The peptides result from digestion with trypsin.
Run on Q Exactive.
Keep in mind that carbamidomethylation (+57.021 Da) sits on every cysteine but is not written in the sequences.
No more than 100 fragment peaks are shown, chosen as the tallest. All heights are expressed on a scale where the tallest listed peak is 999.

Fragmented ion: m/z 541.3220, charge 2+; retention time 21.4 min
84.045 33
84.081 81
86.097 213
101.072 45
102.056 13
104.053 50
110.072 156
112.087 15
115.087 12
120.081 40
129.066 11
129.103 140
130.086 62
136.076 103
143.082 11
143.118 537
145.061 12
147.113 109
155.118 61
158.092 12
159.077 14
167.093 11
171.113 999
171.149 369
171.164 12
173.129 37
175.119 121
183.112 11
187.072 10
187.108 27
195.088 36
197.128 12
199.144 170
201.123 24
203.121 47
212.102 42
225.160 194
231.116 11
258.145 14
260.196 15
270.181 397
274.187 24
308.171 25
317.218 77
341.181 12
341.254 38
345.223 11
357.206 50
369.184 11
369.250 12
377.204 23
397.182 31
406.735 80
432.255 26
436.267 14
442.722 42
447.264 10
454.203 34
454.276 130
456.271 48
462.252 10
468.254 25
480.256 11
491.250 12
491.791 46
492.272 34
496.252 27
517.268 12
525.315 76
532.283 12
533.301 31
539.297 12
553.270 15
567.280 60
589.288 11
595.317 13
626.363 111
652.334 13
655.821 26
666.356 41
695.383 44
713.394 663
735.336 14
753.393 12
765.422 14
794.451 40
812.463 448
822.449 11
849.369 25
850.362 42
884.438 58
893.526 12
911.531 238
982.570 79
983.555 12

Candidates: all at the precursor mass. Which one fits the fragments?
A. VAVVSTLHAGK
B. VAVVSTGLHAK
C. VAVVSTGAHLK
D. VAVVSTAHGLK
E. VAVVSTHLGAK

The answer is D. Looking at matched b and y ions, we get 14 for A, 14 for B, 16 for C, 19 for D and 14 for E.

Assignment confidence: secure
Peaks accounted for: 171.113 [b2]; 713.394 [y7]; 143.118 [a2]; 812.463 [y8]; 270.181 [b3]; 171.149 [int(VV-CO)]; 911.531 [y9]; 86.097 [L/I immonium]; 199.144 [int(VV)]; 110.072 [H immonium]; 129.103 [y1-H2O]; 454.276 [y4]; 626.363 [y6]; 147.113 [y1]; 84.081 [K-NH3 immonium]; 406.735 [y8++]; 982.570 [y10]; 317.218 [y3]; 525.315 [y5]; 130.086 [y1-NH3]; 357.206 [y7++]; 456.271 [y9++]; 491.791 [y10++]; 695.383 [y7-H2O]; 794.451 [y8-H2O]; 341.254 [a4]; 195.088 [int(HG)]; 397.182 [int(STAH)]; 187.108 [int(VS)]; 308.171 [int(HGL)]; 260.196 [y2]; 765.422 [b8]; 436.267 [y4-H2O]; 893.526 [y9-H2O]; 369.250 [b4]; 822.449 [b9]; 167.093 [int(HG-CO)]; 447.264 [y9-H2O++]